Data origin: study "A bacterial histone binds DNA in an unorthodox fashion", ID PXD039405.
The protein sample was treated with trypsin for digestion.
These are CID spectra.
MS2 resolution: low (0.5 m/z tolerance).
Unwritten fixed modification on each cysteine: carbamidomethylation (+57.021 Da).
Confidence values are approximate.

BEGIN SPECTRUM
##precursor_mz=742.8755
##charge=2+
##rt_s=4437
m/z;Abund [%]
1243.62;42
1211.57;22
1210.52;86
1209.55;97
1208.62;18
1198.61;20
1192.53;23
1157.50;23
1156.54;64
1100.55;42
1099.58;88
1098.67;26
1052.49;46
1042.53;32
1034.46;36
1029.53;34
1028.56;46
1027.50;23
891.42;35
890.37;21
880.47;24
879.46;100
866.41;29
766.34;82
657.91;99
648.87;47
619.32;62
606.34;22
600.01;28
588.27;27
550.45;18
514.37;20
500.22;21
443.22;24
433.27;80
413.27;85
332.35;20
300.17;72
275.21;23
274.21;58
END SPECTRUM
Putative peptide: VAASGGYLM(+15.99)SVTANK [99%]
Molecular formula: C63H105N17O22S; Mass error: +1.6 ppm; Protein: Protease SohB (B9G79_08230, A0A1Z3N7V7); Observed mass: 1483.736 Da; Residues the ladder does not order: V1-A2, S10-V11, A13-K15
Ion assignments: 879.46: y8, 657.91: y13 2+, 1099.58: y10, 766.34: y7, 433.27: y4, 1156.54: y11, 619.32: y6, 1052.49: b11, 1243.62: y12, 1100.55: y10 isotope, 1034.46: b11-H2O, 1042.53: y9, 866.41: b9, 588.27: b7-H2O, 880.47: y8 isotope, 443.22: b6, 1157.50: y11 isotope, 606.34: b7, 514.37: y5-H2O, 332.35: y3, 550.45: y10 2+